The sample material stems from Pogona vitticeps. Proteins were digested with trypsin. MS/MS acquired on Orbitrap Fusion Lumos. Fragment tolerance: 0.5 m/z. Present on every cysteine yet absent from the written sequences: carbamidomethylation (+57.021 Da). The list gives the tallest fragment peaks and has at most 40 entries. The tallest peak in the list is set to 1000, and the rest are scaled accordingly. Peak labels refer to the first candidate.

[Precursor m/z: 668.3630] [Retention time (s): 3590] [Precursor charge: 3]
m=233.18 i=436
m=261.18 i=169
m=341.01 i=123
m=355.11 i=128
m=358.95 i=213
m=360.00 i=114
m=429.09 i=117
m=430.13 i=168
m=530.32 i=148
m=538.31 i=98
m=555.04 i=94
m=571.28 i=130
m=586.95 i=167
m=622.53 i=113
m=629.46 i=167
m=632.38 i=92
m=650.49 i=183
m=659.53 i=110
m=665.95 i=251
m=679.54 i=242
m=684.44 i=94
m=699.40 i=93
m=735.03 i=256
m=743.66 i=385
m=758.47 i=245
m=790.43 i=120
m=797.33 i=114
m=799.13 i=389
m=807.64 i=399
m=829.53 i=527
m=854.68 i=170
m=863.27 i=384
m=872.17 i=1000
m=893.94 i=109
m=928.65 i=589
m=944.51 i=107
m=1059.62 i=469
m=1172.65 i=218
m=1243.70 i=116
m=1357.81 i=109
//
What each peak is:
233.18: a(2)
261.18: b(2)
530.32: y(4)
538.31: b(9)^2
586.95: y(10)^2
622.53: y(11)^2
629.46: y(5)
679.54: y(12)^2
743.66: y(13)^2
758.47: y(6)
807.64: y(14)^2
829.53: y(7)
872.17: y(15)^2
928.65: y(16)^2 or y(8)
944.51: b(8)
1059.62: y(9)
1172.65: y(10)
1243.70: y(11)
1357.81: y(12)
Call: FLEQQNALMVAEVNRLK (99%)
Modifications: none
Chemical formula: C88H147N25O26S
Calculated monoisotopic mass: 2002.0670 Da
Precursor error: +0.1 ppm
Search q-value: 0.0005
From protein: Desmin (DES, A0A6J0THG0)
Protein's organism: Pogona vitticeps
Precursor neutral mass: 2002.067 Da
Order taken from the database: F1-L2, N14-K17